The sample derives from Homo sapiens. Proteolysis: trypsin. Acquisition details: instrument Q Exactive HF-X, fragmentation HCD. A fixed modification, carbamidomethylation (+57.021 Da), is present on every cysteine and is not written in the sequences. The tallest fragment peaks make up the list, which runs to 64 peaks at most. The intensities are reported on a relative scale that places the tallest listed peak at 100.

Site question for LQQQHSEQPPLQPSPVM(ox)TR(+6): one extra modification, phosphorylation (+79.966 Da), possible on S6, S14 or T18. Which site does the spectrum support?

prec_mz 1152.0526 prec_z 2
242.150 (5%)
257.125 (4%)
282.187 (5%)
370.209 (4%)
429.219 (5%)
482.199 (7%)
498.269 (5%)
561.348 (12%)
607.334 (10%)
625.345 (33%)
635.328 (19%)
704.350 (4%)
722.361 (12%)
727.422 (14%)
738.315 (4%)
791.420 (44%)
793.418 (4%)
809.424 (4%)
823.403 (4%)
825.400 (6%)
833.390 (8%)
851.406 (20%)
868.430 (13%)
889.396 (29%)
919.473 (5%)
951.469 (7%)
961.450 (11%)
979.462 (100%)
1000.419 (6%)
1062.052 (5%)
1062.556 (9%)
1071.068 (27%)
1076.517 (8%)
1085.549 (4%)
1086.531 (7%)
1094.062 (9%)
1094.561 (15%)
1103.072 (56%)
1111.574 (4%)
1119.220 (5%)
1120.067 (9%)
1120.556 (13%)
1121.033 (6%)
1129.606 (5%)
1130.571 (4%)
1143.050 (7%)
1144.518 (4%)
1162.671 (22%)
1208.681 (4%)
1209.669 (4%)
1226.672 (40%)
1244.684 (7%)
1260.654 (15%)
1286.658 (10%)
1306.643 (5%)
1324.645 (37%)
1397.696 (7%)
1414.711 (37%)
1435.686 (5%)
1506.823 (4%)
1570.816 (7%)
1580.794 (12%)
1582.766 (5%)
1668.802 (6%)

The answer is S14, corresponding to LQQQHSEQPPLQPS(ph)PVM(ox)TR(+6). y2+ at 282.187, y3+ at 429.219 and y5+ at 625.345 will fit S14 but will not fit T18. Take b8+ at 979.462, y11+ at 1324.645 and b12+ at 1414.711: this evidence fits S14 and not S6.

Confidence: almost certain, 99%
Ion assignments: b2+ 242.15, internal QQ 257.13, y2+ 282.19, b3+ 370.21, y3+ 429.22, internal QHSE 482.20, b4+ 498.27, y5-CH4SO+ 561.35, y5-H2O+ 607.33, y5+ 625.35, b5+ 635.33, b6-H2O+ 704.35, b6+ 722.36, y7-H3PO4+ 791.42, a7+ 823.40, y7-CH4SO+ 825.40, b7-H2O+ 833.39, b7+ 851.41, y7+ 889.40, y8-H3PO4+ 919.47, a8+ 951.47, b8-H2O+ 961.45, b8+ 979.46, b9+ 1076.52, p-H3PO4++ 1103.07, y10-H3PO4+ 1129.61, p-H2O++ 1143.05, y11-H3PO4+ 1226.67, y11-CH4SO+ 1260.65, b11+ 1286.66, y11-H2O+ 1306.64, y11+ 1324.65, b12-NH3+ 1397.70, b12+ 1414.71, y12-NH3+ 1435.69, y14-H3PO4+ 1570.82, b14-H3PO4+ 1580.79